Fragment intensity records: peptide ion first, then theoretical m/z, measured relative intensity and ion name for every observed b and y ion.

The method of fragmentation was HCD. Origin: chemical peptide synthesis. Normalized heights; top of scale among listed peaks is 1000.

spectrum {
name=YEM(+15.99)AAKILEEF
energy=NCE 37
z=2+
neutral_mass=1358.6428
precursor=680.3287
# m/z | RelativeIntensity | Annotation
166.086 | 1000 | y1
293.113 | 420 | b2
295.129 | 50 | y2
440.149 | 300 | b3
511.186 | 160 | b4
582.223 | 210 | b5
778.435 | 60 | y6
823.402 | 140 | b7
849.472 | 40 | y7
920.509 | 40 | y8
936.486 | 30 | b8
1065.529 | 20 | b9
1067.544 | 20 | y9
1196.587 | 10 | y10
}

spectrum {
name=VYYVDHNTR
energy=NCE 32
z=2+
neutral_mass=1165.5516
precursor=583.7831
# m/z | RelativeIntensity | Annotation
175.119 | 50 | y1
263.139 | 640 | b2
264.138 | 100 | y4²⁺
276.167 | 40 | y2
321.651 | 90 | y5²⁺
371.186 | 160 | y6²⁺
390.210 | 100 | y3
426.202 | 200 | b3
452.717 | 730 | y7²⁺
527.268 | 600 | y4
534.249 | 500 | y8²⁺
642.295 | 670 | y5
741.364 | 620 | y6
777.357 | 10 | b6
904.427 | 1000 | y7
1067.490 | 140 | y8
}

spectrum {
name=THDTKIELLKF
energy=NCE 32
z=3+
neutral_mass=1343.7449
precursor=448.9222
# m/z | RelativeIntensity | Annotation
166.086 | 1000 | y1
239.114 | 860 | b2
294.181 | 860 | y2
348.687 | 60 | b6²⁺
354.141 | 540 | b3
407.265 | 160 | y3
413.209 | 80 | b7²⁺
455.188 | 220 | b4
469.751 | 70 | b8²⁺
496.313 | 50 | y8²⁺
520.349 | 80 | y4
553.826 | 50 | y9²⁺
583.283 | 180 | b5
649.392 | 220 | y5
696.367 | 70 | b6
762.476 | 90 | y6
825.410 | 90 | b7
938.494 | 110 | b8
}